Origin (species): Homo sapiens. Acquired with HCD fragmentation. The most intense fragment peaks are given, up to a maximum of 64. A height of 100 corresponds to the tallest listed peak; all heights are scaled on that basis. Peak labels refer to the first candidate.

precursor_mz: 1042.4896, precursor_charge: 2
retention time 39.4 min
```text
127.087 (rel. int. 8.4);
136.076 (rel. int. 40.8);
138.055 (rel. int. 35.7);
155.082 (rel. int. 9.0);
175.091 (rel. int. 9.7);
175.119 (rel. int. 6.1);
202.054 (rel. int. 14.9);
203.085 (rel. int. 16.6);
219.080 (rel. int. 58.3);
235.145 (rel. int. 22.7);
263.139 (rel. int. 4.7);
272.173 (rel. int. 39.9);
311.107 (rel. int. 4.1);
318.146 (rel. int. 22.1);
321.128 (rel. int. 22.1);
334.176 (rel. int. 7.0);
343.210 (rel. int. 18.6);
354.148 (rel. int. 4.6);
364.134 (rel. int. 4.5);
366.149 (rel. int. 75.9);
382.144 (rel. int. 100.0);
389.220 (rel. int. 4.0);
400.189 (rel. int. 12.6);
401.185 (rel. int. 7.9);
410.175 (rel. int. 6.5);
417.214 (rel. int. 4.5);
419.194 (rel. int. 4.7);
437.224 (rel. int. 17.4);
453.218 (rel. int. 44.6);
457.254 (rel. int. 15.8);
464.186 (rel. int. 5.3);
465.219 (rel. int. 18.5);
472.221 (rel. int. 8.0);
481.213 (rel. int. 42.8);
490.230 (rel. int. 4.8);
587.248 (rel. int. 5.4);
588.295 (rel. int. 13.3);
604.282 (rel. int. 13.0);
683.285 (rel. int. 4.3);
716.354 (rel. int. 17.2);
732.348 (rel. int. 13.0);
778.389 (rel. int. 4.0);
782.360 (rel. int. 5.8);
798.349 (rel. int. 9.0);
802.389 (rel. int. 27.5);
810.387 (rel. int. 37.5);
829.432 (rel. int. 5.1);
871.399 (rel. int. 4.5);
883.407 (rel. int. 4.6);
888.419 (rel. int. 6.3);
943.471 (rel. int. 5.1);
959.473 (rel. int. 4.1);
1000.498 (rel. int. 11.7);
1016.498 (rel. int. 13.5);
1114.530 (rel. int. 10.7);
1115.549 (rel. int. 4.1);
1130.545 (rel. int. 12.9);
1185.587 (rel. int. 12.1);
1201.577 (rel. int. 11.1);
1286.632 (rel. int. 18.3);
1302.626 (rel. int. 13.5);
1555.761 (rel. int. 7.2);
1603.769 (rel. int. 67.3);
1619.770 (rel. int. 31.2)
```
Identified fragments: y1 +R at 175.119 | y2 +P at 272.173 | y3 +A at 343.210 | y4 +N at 457.254 | y5 +M at 588.295 | y6 +Q at 716.354 | y7 +I at 829.432 | y8 +N at 943.471 | y9 +G at 1000.498 | y10 +N at 1114.530 | y11 +A at 1185.587 | y12 +T at 1286.632 | y15 +PGY at 1603.769 | y15++ at 802.389 | b2 +AM(ox) at 219.080 | b3 +Y at 382.144 | b4 +V at 481.213 | b7 +PGY at 798.349 | b2-CH4SO at 155.082 | b3-CH4SO at 318.146 | b3-H2O at 364.134 | b4-CH4SO at 417.214 | a3 at 354.148 | a4 at 453.218 | int. YV-CO at 235.145 | int. YV at 263.139 | int. M(ox)Y at 311.107 | int. M(ox)YV at 410.175 | int. PGYT at 419.194 | int. PGYTA at 490.230 | Imm-Y at 136.076
Possible peptides: {"AM(ox)YVPGYTANGNIQMNAPR": "probable"}
Formula: C89H138N26O28S2
Calculated mass: 2082.9615 Da
Protein match: Calcium-activated chloride channel regulator 2 (CLCA2, Q9UQC9)
Location: 709-727
Protein's organism: Homo sapiens
Measured neutral mass: 2082.965 Da